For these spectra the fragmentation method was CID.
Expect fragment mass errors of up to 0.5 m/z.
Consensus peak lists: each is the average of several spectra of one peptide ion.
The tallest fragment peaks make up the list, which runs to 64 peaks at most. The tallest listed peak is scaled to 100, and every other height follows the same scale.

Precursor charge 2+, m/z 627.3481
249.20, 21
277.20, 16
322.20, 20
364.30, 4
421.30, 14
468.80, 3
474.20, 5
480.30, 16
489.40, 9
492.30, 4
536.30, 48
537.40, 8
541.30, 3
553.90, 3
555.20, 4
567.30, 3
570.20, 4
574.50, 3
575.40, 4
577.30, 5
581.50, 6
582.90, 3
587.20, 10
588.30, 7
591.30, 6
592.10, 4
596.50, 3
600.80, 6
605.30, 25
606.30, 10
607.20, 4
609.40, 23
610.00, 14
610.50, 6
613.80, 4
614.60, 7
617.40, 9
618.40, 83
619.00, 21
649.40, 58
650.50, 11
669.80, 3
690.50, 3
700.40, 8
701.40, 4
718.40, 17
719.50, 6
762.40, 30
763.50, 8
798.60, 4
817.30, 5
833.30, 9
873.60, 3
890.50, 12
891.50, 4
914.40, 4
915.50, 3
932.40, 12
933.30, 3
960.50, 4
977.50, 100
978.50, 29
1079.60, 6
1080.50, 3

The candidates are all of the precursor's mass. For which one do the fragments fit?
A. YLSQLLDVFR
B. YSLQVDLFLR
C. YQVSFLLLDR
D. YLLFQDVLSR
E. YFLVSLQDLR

Option A: YLSQLLDVFR.

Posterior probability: 0.99
Fragment annotation: y2 = 322.20, y3 = 421.30, y4 = 536.30, y5 = 649.40, y6 = 762.40, y7 = 890.50, y8 = 977.50, y8^2 = 489.40, b2 = 277.20, b3 = 364.30, b4 = 492.30, b5 = 605.30, b6 = 718.40, b7 = 833.30, b8 = 932.40, b9 = 1079.60, y8-NH3 = 960.50, y8-H2O^2 = 480.30, b4-H2O = 474.20, b6-H2O = 700.40, b8-H2O = 914.40, a2 = 249.20, a5 = 577.30, precursor-H2O^2 = 618.40, y4 iso1 = 537.40, b5 iso1 = 606.30, y5 iso1 = 650.50, b6 iso1 = 719.50, y6 iso1 = 763.50, y7 iso1 = 891.50, b8 iso1 = 933.30, y8 iso1 = 978.50, b9 iso1 = 1080.50